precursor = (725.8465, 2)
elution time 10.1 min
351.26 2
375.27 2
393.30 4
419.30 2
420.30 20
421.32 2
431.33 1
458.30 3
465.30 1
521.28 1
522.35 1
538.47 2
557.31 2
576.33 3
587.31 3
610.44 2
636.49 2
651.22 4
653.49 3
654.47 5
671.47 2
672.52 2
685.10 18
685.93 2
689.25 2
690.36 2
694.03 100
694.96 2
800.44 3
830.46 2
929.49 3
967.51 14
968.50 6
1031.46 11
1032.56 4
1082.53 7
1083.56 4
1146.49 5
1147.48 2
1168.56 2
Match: [iTRAQ8plex]-DHNEEM[Oxidation]VTR
Conf.: 99%
Mods: an iTRAQ 8-plex tag on the N-terminus and oxidation on M6; Precursor error: -2.8 ppm; Cleavages seen: 6 of 8; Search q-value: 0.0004; Protein: Secretogranin-1 (Chgb, O35314); Order not shown by the fragments: V7-R9
Annotation: 375.27: y(3) | 420.30: b(1) | 421.32: b(1) M+1 | 557.31: b(2) | 651.22: y(5) | 653.49: b(3)-H2O | 654.47: b(3)-NH3 | 671.47: b(3) | 800.44: b(4) | 929.49: b(5) | 1031.46: y(8) | 1032.56: y(8) M+1

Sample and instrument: This one is from Rattus rattus. The sample: material: INS-1E insulinoma cells; strain: INS-1E. Protease for the digest: trypsin. Spectra from LTQ Orbitrap Velos, fragmentation method CID. The fragment scans are low resolution (about ±0.5 m/z).